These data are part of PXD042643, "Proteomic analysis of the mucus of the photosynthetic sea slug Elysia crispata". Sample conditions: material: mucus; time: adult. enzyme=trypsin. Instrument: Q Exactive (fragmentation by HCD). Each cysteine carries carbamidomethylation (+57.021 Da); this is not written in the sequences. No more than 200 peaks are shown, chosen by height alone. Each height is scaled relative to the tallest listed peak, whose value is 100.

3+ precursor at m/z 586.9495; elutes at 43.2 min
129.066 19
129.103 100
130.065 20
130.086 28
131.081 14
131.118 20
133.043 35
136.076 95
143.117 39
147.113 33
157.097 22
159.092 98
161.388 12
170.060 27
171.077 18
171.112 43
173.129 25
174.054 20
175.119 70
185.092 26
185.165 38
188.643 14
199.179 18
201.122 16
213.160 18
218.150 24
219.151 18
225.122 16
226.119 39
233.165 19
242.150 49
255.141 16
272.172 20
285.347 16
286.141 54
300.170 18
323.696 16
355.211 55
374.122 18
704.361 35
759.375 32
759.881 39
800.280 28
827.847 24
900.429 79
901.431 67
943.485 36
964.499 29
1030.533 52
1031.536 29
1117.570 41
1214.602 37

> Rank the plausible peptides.
GAIGDMPSSGGDIFVHAK
Certainty: 99%

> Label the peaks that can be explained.
b2+ 129.066
y1-H2O+ 129.103
y1-NH3+ 130.086
y1+ 147.113
y2-NH3+ 201.122
y2+ 218.150
b3+ 242.150
internal IGD 286.141
y3+ 355.211
y10+ 1030.533
y10+ M+1 1031.536
y11+ 1117.570
y12+ 1214.602